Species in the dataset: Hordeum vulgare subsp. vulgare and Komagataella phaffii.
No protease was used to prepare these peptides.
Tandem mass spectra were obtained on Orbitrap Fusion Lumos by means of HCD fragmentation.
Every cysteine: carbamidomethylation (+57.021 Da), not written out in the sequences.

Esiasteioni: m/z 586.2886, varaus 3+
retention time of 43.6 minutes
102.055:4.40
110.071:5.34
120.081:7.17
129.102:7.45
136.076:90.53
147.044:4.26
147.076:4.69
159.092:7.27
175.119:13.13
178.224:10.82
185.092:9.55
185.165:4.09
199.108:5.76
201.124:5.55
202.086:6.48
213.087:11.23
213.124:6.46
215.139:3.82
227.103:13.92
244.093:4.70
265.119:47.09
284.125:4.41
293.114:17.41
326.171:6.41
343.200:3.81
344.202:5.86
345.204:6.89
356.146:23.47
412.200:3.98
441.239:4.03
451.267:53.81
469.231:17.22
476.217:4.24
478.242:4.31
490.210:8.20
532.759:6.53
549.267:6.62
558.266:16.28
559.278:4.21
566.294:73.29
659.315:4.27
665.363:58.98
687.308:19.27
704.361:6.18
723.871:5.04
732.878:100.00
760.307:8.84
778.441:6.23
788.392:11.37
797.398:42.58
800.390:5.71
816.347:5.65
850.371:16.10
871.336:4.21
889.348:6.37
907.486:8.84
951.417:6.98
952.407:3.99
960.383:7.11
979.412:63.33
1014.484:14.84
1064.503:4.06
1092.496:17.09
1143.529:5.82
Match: YEGGRTADEIVDYIR [0.99]
Mods: none
Chemical formula: C76H117N21O27
Calculated monoisotopic mass: 1755.8428 Da
Mass error: +0.7 ppm
Cleavages seen: 9 of 14
Observed mass: 1755.844 Da
Stretches of unproven order: G4-D8, Y13-I14
Ions assigned: Imm-E (102.055); Imm-Y (136.076); y(1) (175.119); internal EGG (244.093); a(2) (265.119); b(2) (293.114); y(3) (451.267); b(9) 2+ (490.210); y(4)-NH3 (549.267); y(4) (566.294); y(5) (665.363); y(12) 2+ (704.361); y(13)-H2O 2+ (723.871); y(13) 2+ (732.878); y(6) (778.441); y(14)-H2O 2+ (788.392); y(14) 2+ (797.398); b(8) (850.371); y(7) (907.486); a(9) (951.417); b(9) (979.412); a(10) (1064.503); b(10) (1092.496)